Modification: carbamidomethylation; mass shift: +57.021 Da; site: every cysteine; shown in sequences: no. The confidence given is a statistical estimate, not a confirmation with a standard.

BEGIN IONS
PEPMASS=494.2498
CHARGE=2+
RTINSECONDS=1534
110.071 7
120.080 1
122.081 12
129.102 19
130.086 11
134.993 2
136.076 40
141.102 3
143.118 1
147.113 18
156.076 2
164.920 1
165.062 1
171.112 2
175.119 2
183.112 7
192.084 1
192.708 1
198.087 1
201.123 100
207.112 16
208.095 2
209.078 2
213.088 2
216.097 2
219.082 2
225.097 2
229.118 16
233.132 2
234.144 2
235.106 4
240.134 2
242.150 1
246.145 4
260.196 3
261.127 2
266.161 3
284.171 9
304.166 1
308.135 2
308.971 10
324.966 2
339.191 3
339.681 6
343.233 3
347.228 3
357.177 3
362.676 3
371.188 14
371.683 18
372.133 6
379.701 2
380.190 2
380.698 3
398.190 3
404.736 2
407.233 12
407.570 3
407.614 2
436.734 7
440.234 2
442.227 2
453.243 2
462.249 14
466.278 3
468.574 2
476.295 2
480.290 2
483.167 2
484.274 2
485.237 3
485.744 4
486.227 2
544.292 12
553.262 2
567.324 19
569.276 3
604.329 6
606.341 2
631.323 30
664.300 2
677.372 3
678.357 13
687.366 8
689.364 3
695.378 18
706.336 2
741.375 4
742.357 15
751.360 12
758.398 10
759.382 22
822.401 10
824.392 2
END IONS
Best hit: DLQSHM[Oxidation]IK
Certainty: secure
Elemental formula: C41H70N12O14S
Share of listed intensity explained: 60%
Bond coverage: 7 of 7
Taxon: Homo sapiens
Peak labels: 201.12 [a2], 631.32 [y5], 759.38 [y6], 129.10 [y1-18], 567.32 [y5-64], 147.11 [y1], 371.68 [y6-17^2], 695.38 [y6-64], 229.12 [b2], 742.36 [y6-17], 371.19 [y6-18^2], 462.25 [p-64^2], 544.29 [y4], 407.23 [y3], 130.09 [y1-17], 110.07 [H immonium], 436.73 [y7^2], 372.13 [int. SHM[Oxidation]], 741.38 [y6-18], 485.74 [p-17^2], 260.20 [y2], 485.24 [p-18^2], 357.18 [b3], 343.23 [y3-64], 233.13 [int. M[Oxidation]I-28], 380.19 [y6^2], 664.30 [b6-64], 225.10 [int. SH], 404.74 [y7-64^2], 216.10 [int. QS], 261.13 [int. M[Oxidation]I], 480.29 [y4-64], 242.15 [int. LQ], 198.09 [int. QS-18]

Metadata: The sample derives from Homo sapiens. Proteins were digested with trypsin. Fragmentation by HCD.